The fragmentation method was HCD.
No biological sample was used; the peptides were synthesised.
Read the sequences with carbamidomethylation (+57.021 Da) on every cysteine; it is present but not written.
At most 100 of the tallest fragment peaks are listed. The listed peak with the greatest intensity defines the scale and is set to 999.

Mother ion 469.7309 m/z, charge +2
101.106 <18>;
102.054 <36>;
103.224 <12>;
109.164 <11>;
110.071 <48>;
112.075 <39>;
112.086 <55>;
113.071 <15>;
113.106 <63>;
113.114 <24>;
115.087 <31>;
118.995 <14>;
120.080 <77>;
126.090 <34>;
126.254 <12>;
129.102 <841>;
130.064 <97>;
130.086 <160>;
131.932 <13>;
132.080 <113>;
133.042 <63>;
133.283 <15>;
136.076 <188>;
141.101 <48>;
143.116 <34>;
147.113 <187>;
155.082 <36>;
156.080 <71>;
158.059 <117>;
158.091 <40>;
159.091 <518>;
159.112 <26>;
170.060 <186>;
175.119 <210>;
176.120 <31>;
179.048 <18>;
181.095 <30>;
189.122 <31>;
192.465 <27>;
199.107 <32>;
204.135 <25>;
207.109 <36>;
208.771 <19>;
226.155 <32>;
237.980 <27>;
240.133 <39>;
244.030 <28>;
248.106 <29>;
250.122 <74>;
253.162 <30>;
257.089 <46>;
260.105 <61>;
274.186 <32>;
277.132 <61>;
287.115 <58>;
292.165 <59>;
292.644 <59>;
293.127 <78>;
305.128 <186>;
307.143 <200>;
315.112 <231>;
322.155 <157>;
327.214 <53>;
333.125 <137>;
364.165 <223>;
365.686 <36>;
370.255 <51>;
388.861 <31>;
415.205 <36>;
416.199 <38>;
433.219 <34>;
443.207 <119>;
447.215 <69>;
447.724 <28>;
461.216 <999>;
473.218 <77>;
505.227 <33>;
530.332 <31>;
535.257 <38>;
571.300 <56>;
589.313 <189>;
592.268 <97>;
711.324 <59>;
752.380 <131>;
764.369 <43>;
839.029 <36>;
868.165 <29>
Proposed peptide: WYKPGCK [secure, 99%]
Chemical formula: C44H63N11O10S | Order taken from the database: none
Fragment assignments: 101.106: immonium K; 129.102: y(1)-H2O; 130.086: y(1)-NH3; 133.042: immonium C(cam); 136.076: immonium Y; 147.113: y(1); 159.091: immonium W; 307.143: y(2); 315.112: internal PGC; 322.155: a(2); 364.165: y(3); 443.207: y(4)-H2O; 461.216: y(4); 589.313: y(5); 752.380: y(6)